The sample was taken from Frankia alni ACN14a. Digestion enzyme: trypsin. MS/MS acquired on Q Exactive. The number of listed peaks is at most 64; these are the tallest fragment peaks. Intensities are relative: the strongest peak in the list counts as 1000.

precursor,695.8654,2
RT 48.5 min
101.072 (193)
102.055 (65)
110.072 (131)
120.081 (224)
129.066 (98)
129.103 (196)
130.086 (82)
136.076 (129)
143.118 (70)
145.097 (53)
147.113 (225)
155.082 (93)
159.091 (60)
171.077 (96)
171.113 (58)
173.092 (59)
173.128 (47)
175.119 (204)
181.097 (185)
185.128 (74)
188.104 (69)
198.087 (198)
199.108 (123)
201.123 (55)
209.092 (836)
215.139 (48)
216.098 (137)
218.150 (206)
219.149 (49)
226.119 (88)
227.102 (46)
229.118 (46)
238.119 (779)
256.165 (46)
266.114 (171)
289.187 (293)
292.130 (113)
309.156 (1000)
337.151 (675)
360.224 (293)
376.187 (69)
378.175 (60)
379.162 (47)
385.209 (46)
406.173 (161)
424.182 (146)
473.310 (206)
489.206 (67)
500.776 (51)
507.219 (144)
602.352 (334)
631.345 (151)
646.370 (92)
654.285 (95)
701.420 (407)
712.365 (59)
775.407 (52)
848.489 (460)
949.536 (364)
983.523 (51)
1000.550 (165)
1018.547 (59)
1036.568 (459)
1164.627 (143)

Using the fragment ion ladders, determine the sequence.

With a charge of 2+, the precursor at m/z 695.8654 amounts to 1389.716 Da as a neutral molecule.

The y ladder begins at 19.018 (water plus a proton) and is read from the C-terminus:
y1 147.113: +128.095 = K
y2 218.150: +71.037 = A
y3 289.187: +71.037 = A
y4 360.224: +71.037 = A
y5 473.310: +113.086 = L/I
y6 602.352: +129.042 = E
y7 701.420: +99.068 = V
y8 848.489: +147.069 = F
y9 949.536: +101.047 = T
y10 1036.568: +87.032 = S
y? 1164.627: +128.059 = a gap that may be Q, or A + G (this step gives no order)
MH+ minus the last y ion: 226.10 = a gap that may be E + P (this step gives no order)

Sequence with mass gaps: <gap 226.10><gap 128.059>STFVELAAAK. I and L are not distinguished.

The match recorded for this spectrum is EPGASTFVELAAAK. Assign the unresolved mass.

EP accounts for the 226.10 gap (calc. 226.095).
GA accounts for the 128.059 gap (calc. 128.059).
Total: 1389.714 Da calculated, 1389.716 Da from the precursor.

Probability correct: 99%
Assignments:
- y1 +K, 147.113
- y2 +A, 218.150
- y3 +A, 289.187
- y4 +A, 360.224
- y5 +L, 473.310
- y6 +E, 602.352
- y7 +V, 701.420
- y8 +F, 848.489
- y9 +T, 949.536
- y10 +S, 1036.568
- y12 +GA, 1164.627
- y13^2 +P, 631.345
- b2 +EP, 227.102
- y1-H2O, 129.103
- y1-NH3, 130.086
- y2-NH3, 201.123
- b2-H2O, 209.092
- b3-H2O, 266.114
- b4-H2O, 337.151
- b5-H2O, 424.182
- a1, 102.055
- a2, 199.108
- int GA-CO, 101.072
- int GA, 129.066
- int PG, 155.082
- int LA, 185.128
- int GAS-H2O, 198.087
- int GAS, 216.098
- int PGA, 226.119
- int VE, 229.118
- int LAA, 256.165
- int FVE, 376.187
- int ELAA, 385.209
- imm F, 120.081